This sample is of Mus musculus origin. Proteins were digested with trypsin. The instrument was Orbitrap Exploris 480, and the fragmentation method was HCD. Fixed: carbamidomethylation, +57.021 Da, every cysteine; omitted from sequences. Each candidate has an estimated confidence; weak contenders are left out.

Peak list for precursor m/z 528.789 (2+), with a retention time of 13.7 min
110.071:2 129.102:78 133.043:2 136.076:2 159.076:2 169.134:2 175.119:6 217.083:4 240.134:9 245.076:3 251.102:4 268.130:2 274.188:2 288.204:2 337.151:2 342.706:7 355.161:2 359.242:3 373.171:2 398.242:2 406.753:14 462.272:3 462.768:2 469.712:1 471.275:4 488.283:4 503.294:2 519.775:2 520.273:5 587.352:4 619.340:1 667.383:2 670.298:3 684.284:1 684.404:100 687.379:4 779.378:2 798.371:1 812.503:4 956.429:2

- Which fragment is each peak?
  175.119: y1, 217.083: a2, 245.076: b2, 288.204: y2, 342.706: y6^2, 355.161: b3-H2O, 359.242: y3, 373.171: b3, 398.242: y7-NH3^2, 406.753: y7^2, 462.272: y8-H2O^2, 471.275: y8^2, 488.283: y4, 520.273: precursor-NH3^2, 587.352: y5, 667.383: y6-NH3, 684.404: y6, 812.503: y7

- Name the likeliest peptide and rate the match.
  DEKPVEAIR, 0.99

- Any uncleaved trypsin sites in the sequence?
  Missed cleavages: none.

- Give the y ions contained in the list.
  y1, y2, y3, y4, y5, y6, y7 and y8.

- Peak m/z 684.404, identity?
  m/z 684.404, ion y6, the last 6 residues (PVEAIR), charge 1+.

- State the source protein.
  DnaJ homolog subfamily C member 3 (Dnajc3, Q91YW3), residues 319 to 327.